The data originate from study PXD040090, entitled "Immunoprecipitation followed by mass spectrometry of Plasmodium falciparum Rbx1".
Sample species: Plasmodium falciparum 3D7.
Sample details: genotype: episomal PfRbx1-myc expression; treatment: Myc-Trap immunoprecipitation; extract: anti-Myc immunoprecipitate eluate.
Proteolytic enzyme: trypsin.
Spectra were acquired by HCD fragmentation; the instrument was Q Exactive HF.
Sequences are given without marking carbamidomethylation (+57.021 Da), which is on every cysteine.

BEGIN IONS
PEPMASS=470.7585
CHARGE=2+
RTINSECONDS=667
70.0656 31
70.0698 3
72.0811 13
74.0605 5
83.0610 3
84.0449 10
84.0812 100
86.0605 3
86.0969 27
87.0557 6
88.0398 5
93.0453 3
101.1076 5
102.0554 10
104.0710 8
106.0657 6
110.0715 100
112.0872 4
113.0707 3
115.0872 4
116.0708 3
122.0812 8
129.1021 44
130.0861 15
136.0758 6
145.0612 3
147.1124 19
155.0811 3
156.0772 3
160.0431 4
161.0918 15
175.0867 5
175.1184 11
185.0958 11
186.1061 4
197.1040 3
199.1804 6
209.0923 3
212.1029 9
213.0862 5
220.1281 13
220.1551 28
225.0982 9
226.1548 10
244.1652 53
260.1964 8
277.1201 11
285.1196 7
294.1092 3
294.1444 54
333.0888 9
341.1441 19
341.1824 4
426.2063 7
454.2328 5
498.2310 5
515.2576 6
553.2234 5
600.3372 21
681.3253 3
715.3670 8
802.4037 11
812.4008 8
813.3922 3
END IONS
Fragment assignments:
147.1124,y1
260.1964,y2
600.3372,y5
715.3670,y6
812.4008,y7
226.1548,b2
341.1824,b3
681.3253,b6
129.1021,y1-H2O
130.0861,y1-NH3
101.1076,a1
70.0656,P immonium
84.0449,E-H2O immonium
84.0812,K-NH3 immonium
86.0969,L/I immonium
87.0557,N immonium
88.0398,D immonium
102.0554,E immonium
Candidates, best first:
1. KPDPNEIK (prob. 0.98)
Modifications: none | Elemental formula: C41H69N11O14 | Error: -0.1 ppm | Share of listed intensity explained: 40% | Backbone bonds with an ion: 5 of 7 | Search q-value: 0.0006 | From protein: 60S ribosomal protein L12, putative (PF3D7_0517000, Q8I3T8) | Observed mass: 939.502 Da